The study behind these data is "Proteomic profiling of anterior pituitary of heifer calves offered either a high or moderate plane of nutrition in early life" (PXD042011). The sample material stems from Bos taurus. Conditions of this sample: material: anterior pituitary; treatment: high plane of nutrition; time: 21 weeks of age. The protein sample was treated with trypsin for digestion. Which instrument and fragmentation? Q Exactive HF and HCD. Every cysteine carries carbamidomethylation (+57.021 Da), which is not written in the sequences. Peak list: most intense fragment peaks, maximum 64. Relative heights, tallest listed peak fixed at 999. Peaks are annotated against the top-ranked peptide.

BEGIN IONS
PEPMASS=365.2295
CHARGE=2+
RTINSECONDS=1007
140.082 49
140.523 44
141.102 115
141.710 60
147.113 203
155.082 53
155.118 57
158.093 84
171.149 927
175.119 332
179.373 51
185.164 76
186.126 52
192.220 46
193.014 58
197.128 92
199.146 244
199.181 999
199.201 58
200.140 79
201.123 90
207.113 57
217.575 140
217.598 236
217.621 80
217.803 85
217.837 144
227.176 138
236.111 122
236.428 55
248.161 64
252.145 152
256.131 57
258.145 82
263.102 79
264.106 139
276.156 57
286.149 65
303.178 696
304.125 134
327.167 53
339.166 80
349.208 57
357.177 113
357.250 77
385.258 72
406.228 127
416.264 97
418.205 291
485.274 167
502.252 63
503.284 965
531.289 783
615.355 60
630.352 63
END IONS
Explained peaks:
147.113: y1 +K
248.161: y2 +T
349.208: y3 +T
406.228: y4 +G
503.284: y5 +P
252.145: y5++
227.176: b2 +LI
485.274: y5-H2O
199.181: a2
256.131: internal PGT
357.177: internal PGTT
Hits:
1. LIPGTTK 0.95
Modifications: none
Elemental formula: C33H60N8O10
Theoretical neutral mass: 728.4432 Da
Precursor error: +1.7 ppm
Bonds covered: 5 of 6
Protein: Mitochondrial inner membrane protein Mpv17 (MPV17, Q2KIN6)
Protein's organism: Bos taurus